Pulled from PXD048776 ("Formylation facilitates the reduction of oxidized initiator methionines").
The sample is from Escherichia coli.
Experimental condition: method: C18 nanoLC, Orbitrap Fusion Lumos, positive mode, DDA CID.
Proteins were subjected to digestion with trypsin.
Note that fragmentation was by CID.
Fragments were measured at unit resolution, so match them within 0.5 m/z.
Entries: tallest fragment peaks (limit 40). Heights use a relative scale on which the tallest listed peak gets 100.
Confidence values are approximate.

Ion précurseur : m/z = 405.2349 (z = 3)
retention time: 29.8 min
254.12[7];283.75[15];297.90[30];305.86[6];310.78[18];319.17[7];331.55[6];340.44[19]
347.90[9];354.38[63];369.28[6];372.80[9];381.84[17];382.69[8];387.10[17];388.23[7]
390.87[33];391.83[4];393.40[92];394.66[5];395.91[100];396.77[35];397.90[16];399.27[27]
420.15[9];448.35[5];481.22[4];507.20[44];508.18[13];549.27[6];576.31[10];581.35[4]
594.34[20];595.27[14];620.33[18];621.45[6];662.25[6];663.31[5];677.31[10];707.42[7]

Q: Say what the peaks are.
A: {"y5++": 254.12, "b6++": 297.90, "y6++": 310.78, "y3": 319.17, "b7++": 354.38, "y11+++": 381.84, "p-H2O+++": 399.27, "y4": 420.15, "b9++": 448.35, "b5": 481.22, "y5": 507.20, "y5 iso1": 508.18, "b6-H2O": 576.31, "b6": 594.34, "y6": 620.33, "y6 iso1": 621.45, "b7": 707.42}

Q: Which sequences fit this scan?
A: AGRPVLISTGDK
Confidence: 0.99

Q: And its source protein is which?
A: DNA polymerase I (polA, P00582), residues 128 to 139.